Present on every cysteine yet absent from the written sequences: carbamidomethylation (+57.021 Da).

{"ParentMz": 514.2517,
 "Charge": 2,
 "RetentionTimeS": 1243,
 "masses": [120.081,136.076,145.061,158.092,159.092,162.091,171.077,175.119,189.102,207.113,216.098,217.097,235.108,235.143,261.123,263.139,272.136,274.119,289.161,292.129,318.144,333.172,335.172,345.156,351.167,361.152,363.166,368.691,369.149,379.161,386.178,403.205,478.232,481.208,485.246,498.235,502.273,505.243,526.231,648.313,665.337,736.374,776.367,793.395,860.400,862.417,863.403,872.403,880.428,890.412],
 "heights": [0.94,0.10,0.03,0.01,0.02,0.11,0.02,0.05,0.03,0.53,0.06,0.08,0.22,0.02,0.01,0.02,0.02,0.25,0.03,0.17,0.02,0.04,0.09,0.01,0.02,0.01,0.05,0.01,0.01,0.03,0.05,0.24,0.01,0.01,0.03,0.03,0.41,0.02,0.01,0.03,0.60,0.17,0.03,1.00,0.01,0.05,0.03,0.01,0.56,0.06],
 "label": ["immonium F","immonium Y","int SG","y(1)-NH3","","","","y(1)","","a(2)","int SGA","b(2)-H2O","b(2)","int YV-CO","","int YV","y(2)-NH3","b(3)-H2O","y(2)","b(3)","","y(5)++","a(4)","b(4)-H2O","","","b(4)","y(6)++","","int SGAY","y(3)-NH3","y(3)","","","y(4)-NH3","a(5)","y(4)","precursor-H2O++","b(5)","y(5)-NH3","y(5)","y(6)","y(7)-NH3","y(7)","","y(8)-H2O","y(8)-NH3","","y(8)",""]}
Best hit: FSGAYVNNR
Assignment confidence: 99%
PTMs: none
Elemental formula: C45H66N14O14
Calculated mass: 1026.4883 Da
Precursor mass error: +0.5 ppm
Cleavages seen: 8 of 8
Neutral mass: 1026.489 Da
Residues the ladder does not order: none

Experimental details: Sample conditions: run type: standard. Ions fragmented via HCD. Origin: chemical peptide synthesis.